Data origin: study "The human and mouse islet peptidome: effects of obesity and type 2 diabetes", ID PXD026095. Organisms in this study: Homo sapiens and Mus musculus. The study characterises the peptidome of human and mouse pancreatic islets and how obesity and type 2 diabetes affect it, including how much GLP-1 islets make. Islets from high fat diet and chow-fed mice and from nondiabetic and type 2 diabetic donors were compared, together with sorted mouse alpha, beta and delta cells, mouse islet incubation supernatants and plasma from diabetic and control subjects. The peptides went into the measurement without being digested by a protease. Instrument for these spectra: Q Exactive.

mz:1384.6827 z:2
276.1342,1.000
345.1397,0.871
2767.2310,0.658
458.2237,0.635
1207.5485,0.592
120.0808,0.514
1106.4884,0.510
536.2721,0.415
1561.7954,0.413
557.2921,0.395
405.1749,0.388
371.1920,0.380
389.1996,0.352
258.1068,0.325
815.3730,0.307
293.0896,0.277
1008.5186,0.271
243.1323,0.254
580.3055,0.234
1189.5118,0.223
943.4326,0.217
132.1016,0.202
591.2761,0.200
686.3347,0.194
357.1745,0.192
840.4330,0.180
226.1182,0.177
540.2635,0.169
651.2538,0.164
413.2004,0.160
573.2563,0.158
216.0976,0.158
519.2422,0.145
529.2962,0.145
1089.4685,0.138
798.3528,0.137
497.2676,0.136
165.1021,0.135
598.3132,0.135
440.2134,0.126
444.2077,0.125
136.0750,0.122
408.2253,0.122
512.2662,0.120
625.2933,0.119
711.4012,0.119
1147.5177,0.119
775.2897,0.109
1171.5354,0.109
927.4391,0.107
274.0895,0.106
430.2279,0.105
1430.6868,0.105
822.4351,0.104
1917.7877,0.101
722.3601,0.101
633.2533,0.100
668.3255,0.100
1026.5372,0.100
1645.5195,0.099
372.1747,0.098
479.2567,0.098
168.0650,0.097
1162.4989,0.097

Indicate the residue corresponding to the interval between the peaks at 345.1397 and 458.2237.
A residue mass of 113.0841, that of leucine or isoleucine (L/I), matches the observed gap of 113.0840.

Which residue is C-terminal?
Leucine or isoleucine, L/I.

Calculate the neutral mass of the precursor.
2767.351 Da, which is the difference m/z − 1.00728 multiplied by 2.

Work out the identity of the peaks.
120.0808  imm. F
132.1016  y1+
136.0750  imm. Y
216.0976  b2+
226.1182  internal PQ
243.1323  y2-H2O+
258.1068  internal EQ
276.1342  internal FQ
345.1397  b3+
357.1745  internal NEI
371.1920  y3-H2O+
372.1747  y3-NH3+
389.1996  y3+
405.1749  internal FQE
430.2279  a4+
440.2134  b4-H2O+
458.2237  b4+
497.2676  internal PQSLA
519.2422  y4-NH3+
529.2962  a5+
536.2721  y4+
540.2635  b5-NH3+
557.2921  b5+
668.3255  b6-H2O+
686.3347  b6+
722.3601  y6+
798.3528  b7-NH3+
815.3730  b7+
943.4326  b8+
1089.4685  b9-NH3+
1106.4884  b9+
1207.5485  b10+
1561.7954  y14+

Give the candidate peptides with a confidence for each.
{"TNEIVEEQYTPQSLATLESVFQEL": "99%"}

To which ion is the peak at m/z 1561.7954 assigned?
m/z 1561.7954 is labelled y14+, which refers to the last 14 residues (PQSLATLESVFQEL), charge 1+.

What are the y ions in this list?
y1, y3, y4, y6 and y14.